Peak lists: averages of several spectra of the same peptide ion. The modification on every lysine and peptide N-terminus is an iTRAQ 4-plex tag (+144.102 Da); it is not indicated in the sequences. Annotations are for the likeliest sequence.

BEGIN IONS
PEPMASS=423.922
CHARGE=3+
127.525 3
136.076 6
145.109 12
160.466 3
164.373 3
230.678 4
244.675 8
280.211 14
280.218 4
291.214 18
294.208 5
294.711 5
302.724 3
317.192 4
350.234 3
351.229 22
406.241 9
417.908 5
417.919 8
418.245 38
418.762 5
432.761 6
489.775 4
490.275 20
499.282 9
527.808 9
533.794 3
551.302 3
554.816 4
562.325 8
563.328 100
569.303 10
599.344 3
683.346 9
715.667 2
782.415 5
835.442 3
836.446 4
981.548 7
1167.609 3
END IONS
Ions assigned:
immonium Y	136.076
whole tag	145.109
b2++	244.675
y1	291.214
b3++	294.208
b4++	351.229
y2	406.241
precursor-H2O+++	417.919
precursor-NH3+++	418.245
b5++	432.761
b6++	490.275
y6++	527.808
y3	569.303
y4	683.346
y5	782.415
Assignment: AKVNYDK [99%]
Formula: C49[13C]9H96N13[15N]3O15 | Cleavages seen: 6 of 6 | Residues the ladder does not order: none

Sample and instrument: The sample under study is from Plasmodium falciparum. Fragmentation technique: HCD.